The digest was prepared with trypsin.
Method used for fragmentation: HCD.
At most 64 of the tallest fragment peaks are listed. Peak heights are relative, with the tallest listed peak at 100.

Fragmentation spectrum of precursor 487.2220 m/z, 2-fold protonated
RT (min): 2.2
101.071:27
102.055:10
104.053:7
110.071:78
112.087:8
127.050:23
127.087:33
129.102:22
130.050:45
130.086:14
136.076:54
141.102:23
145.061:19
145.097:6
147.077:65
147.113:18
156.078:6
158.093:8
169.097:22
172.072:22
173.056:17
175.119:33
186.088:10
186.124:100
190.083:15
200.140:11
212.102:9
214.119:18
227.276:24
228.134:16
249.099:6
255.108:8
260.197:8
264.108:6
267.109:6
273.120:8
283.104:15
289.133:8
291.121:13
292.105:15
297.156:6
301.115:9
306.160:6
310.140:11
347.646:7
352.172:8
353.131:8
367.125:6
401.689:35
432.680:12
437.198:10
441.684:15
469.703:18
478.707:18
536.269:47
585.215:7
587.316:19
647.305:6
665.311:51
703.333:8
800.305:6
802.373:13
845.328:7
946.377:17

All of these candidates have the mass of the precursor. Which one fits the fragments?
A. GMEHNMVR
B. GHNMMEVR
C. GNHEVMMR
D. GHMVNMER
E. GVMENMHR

GNHEVMMR, choice C.

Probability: 0.99
Marked peaks: imm(H) (110.07), y5 (665.31), y4 (536.27), y6++ (401.69), y1 (175.12), b2 (172.07), precursor-NH3++ (478.71), b3-NH3 (292.11), y6 (802.37), b3-H2O (291.12), y3 (437.20), imm(E) (102.06), y2-NH3 (289.13), y1-NH3 (158.09), imm(R-NH3) (112.09), imm(M) (104.05), y2 (306.16), y5-H2O (647.31)